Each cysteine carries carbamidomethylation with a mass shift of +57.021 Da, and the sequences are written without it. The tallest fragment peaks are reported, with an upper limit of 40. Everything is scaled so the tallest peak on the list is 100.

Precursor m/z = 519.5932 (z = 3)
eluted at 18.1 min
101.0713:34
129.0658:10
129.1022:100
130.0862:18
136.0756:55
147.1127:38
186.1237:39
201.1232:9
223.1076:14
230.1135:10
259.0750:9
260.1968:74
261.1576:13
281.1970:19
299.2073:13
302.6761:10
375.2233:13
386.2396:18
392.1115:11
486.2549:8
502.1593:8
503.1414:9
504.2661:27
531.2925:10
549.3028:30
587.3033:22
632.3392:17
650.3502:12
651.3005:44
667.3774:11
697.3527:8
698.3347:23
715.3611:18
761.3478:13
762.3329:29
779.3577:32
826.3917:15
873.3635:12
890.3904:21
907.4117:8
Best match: GKLSYTQQM[+15.9949]EDLK (99%)
PTMs: oxidation on M9 | Calculated mass: 1555.7552 Da | Precursor mass error: +1.6 ppm | Explained intensity: 84% | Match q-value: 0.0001 | Protein match: Myosin-6 (MYH6, P13533) | Protein's organism: Homo sapiens
Peak annotations:
101.0713:34 immonium Q
129.0658:10 unknown
129.1022:100 y1-H2O
130.0862:18 y1-NH3
136.0756:55 immonium Y
147.1127:38 y1
186.1237:39 b2
201.1232:9 internal LS
223.1076:14 unknown
230.1135:10 internal TQ
259.0750:9 unknown
260.1968:74 y2
261.1576:13 unknown
281.1970:19 b3-H2O
299.2073:13 b3
302.6761:10 unknown
375.2233:13 y3
386.2396:18 b4
392.1115:11 internal M[+15.9949]ED
486.2549:8 y4-H2O
502.1593:8 unknown
503.1414:9 unknown
504.2661:27 y4
531.2925:10 b5-H2O
549.3028:30 b5
587.3033:22 y5-CH4SO
632.3392:17 b6-H2O
650.3502:12 b6
651.3005:44 y5
667.3774:11 unknown
697.3527:8 unknown
698.3347:23 unknown
715.3611:18 y6-CH4SO
761.3478:13 y6-H2O
762.3329:29 y6-NH3
779.3577:32 y6
826.3917:15 unknown
873.3635:12 unknown
890.3904:21 y7-NH3
907.4117:8 y7

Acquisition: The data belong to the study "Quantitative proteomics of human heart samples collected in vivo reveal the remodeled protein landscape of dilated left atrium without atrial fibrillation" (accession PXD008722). The sample was obtained from Homo sapiens. Sample conditions: material: right atrium biopsy; clinical group: mitral valve regurgitation; fraction: 6. Digestion protease: trypsin. Data were collected with HCD fragmentation on Q Exactive.